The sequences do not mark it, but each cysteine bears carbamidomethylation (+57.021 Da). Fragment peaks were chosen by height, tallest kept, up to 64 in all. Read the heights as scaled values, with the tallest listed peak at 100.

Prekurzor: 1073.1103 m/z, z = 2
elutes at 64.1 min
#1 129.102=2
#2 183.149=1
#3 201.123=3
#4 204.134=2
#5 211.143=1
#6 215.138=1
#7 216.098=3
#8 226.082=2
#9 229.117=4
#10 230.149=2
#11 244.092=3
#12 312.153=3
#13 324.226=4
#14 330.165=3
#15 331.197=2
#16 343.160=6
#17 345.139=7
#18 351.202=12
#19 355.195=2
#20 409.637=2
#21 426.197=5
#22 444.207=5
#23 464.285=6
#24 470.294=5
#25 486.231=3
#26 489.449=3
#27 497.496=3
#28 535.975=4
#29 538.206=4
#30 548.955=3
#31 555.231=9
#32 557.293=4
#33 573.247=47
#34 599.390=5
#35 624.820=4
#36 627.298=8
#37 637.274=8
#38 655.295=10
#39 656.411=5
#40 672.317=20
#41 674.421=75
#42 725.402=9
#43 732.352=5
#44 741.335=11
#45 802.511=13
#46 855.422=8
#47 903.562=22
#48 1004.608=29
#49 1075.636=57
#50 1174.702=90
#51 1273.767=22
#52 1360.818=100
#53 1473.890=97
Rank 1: DLTNEVLSVVATTKPIIFGK
Confidence: 99%
Modified residues: none
Calculated mass: 2144.2093 Da
Mass error: -1.5 ppm
Explained intensity: 71%
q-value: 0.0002
Measured neutral mass: 2144.206 Da
Peak identities:
#1 129.102=2 = y1-18
#2 183.149=1 = int. PI-28
#3 201.123=3 = a2
#4 204.134=2 = y2
#5 211.143=1 = int. PI
#6 215.138=1 = int. LT
#7 216.098=3 = int. TN
#8 226.082=2 = int. NE-18
#9 229.117=4 = b2
#10 230.149=2 = int. TK
#11 244.092=3 = int. NE
#12 312.153=3 = b3-18
#13 324.226=4 = int. PII
#14 330.165=3 = b3
#15 331.197=2 = int. TTK
#16 343.160=6 = int. NEV
#17 345.139=7 = int. TNE
#18 351.202=12 = y3
#19 355.195=2 = unassigned
#20 409.637=2 = unassigned
#21 426.197=5 = b4-18
#22 444.207=5 = b4
#23 464.285=6 = y4
#24 470.294=5 = unassigned
#25 486.231=3 = unassigned
#26 489.449=3 = unassigned
#27 497.496=3 = unassigned
#28 535.975=4 = unassigned
#29 538.206=4 = unassigned
#30 548.955=3 = unassigned
#31 555.231=9 = unassigned
#32 557.293=4 = unassigned
#33 573.247=47 = b5
#34 599.390=5 = unassigned
#35 624.820=4 = unassigned
#36 627.298=8 = unassigned
#37 637.274=8 = unassigned
#38 655.295=10 = b6-17
#39 656.411=5 = unassigned
#40 672.317=20 = b6
#41 674.421=75 = y6
#42 725.402=9 = unassigned
#43 732.352=5 = unassigned
#44 741.335=11 = unassigned
#45 802.511=13 = y7
#46 855.422=8 = unassigned
#47 903.562=22 = y8
#48 1004.608=29 = y9
#49 1075.636=57 = y10
#50 1174.702=90 = unassigned
#51 1273.767=22 = unassigned
#52 1360.818=100 = y13
#53 1473.890=97 = y14

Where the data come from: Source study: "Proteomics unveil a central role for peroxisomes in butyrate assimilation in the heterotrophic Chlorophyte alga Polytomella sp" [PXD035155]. The sample was sourced from Polytomella sp. SAG 198.80. Proteins were cut into peptides with trypsin. The data come from Q Exactive HF.